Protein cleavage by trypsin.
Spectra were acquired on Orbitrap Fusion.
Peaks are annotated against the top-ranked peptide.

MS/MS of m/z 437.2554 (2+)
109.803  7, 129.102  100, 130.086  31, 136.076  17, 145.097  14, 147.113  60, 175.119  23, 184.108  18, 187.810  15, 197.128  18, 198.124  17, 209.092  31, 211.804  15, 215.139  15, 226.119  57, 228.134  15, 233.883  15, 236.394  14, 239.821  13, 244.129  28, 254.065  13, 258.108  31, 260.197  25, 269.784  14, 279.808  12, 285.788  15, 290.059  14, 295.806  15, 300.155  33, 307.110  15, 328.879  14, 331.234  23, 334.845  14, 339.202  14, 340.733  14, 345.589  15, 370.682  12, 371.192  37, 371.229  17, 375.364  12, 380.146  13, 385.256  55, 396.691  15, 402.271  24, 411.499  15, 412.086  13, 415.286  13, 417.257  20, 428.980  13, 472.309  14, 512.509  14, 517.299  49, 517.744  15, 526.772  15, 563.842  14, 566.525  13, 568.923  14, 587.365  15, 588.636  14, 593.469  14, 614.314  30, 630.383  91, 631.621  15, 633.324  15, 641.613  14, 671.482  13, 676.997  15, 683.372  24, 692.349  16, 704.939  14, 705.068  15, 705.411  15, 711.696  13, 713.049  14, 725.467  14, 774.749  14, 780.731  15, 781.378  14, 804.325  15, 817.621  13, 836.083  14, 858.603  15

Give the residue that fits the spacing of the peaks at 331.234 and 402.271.
Observed difference: 71.037. Matching residue: alanine (A). Residue mass: 71.037.

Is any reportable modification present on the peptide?
The answer is no.

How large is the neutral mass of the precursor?
Result 872.496 Da; calc: (m/z − 1.00728) × 2.

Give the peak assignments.
y1-H2O (129.102); y1-NH3 (130.086); y1 (147.113); b2-H2O (226.119); b2 (244.129); DAA internal (258.108); y2 (260.197); LDA internal (300.155); y3 (331.234); b3-H2O (339.202); LDAA internal (371.192); y7-NH3++ (371.229); y4 (402.271); y5 (517.299); b6 (614.314); y6 (630.383)

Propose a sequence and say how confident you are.
DKLDAAIK (confidence 99%)

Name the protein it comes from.
Clp R domain-containing protein (CHLRE_02g090850v5, A0A2K3E193), residues 231 to 238.

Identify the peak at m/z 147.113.
The peak at m/z 147.113 is assigned to y1, which represents the last residue (K), charge 1+.